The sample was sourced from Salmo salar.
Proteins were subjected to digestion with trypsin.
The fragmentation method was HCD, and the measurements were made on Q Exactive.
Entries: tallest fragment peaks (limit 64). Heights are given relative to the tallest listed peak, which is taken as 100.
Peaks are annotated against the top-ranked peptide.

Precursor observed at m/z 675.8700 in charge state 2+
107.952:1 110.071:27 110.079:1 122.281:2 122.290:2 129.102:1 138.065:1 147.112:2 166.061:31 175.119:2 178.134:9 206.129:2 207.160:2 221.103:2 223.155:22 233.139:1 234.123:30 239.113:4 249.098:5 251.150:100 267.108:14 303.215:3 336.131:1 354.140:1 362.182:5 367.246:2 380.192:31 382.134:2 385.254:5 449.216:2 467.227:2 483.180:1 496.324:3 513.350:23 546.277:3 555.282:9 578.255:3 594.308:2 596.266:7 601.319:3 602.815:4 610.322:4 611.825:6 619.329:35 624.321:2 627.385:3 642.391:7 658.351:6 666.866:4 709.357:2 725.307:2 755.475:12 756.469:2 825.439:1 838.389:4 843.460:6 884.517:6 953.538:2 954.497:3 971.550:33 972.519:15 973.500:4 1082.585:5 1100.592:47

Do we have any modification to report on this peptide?
Modifications to report: none.

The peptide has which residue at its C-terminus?
Lysine, K.

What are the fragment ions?
147.112  y1
303.215  y2
513.350  y4
642.391  y5
755.475  y6
884.517  y7
971.550  y8
1100.592  y9
619.329  y10^2
251.150  b2
380.192  b3
467.227  b4
596.266  b5
709.357  b6
838.389  b7
602.815  b10^2
129.102  y1-H2O
496.324  y4-NH3
953.538  y8-H2O
1082.585  y9-H2O
610.322  y10-H2O^2
233.139  b2-H2O
362.182  b3-H2O
449.216  b4-H2O
578.255  b5-H2O
594.308  b10-NH3^2
223.155  a2
666.866  p-H2O^2
239.113  HE-CO internal
249.098  HE-H2O internal
267.108  HE internal
336.131  HES-H2O internal
354.140  HES internal
367.246  PIR internal
483.180  HESE internal
110.071  imm(H)

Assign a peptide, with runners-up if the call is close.
LHESELEPIRK
Assignment confidence: 0.99

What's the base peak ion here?
The m/z 251.150 peak is b2, meaning the first 2 residues (LH), charge 1+.

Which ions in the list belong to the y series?
y1, y2, y4, y5, y6, y7, y8, y9 and y10.

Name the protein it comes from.
Saxitoxin and tetrodotoxin-binding protein 1 (LOC106611802, A0A1S3SU51), residues 166 to 176.

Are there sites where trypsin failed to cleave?
1, after R10.